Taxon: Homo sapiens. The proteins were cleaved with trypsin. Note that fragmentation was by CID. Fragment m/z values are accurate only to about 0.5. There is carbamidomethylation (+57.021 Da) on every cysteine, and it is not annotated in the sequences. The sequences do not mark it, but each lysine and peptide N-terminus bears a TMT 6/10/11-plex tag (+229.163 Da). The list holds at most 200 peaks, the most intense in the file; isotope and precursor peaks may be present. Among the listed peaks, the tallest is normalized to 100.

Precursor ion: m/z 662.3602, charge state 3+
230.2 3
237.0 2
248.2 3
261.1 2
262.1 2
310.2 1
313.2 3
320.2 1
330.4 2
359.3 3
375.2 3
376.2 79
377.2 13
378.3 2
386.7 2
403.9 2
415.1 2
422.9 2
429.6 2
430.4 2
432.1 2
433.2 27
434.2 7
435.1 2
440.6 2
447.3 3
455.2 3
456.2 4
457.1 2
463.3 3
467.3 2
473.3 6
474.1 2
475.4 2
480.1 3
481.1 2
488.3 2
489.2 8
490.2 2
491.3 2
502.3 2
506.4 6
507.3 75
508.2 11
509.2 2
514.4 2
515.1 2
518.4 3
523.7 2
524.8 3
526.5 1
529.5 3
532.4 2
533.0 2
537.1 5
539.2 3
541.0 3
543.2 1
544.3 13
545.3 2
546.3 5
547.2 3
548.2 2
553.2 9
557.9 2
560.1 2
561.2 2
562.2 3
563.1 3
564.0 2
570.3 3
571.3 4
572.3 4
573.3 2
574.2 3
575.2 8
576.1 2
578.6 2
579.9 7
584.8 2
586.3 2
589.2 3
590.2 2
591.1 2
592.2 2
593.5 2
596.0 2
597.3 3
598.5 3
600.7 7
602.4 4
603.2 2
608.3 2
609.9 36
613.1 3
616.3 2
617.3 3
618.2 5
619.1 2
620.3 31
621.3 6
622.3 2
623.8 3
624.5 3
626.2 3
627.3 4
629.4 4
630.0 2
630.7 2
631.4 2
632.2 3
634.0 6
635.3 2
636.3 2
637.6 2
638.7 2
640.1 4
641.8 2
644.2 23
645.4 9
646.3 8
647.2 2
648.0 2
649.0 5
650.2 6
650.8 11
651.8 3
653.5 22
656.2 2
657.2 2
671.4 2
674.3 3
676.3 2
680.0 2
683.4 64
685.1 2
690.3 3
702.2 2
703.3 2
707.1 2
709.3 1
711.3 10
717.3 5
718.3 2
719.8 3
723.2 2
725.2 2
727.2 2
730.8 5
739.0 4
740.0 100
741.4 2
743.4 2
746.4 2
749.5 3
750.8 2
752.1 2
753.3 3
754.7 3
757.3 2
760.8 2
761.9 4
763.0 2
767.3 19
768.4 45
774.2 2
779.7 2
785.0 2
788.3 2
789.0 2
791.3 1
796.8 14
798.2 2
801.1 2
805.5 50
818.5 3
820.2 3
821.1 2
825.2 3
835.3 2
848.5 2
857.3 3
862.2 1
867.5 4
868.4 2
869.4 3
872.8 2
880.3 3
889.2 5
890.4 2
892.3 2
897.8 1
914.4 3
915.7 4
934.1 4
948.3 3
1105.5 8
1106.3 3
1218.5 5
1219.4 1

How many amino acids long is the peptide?
It contains 14 residues.

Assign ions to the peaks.
376.2: y1
507.3: y2
620.3: y3
767.3: y4
717.3: b5
1105.5: b9
553.2: b9^2
609.9: b10^2
683.4: b11^2
740.0: b12^2
805.5: b13^2
544.3: b9-H2O^2
796.8: b13-H2O^2 or b13-NH3^2
377.2: y1+i
508.2: y2+i
621.3: y3+i
718.3: b5+i

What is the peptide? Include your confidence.
SVETAGDSELFLMK (prob. 99%)

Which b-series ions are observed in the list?
b5, b9, b10, b11, b12 and b13.

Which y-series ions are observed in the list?
y1, y2, y3 and y4.

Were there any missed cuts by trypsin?
Missed sites: 0.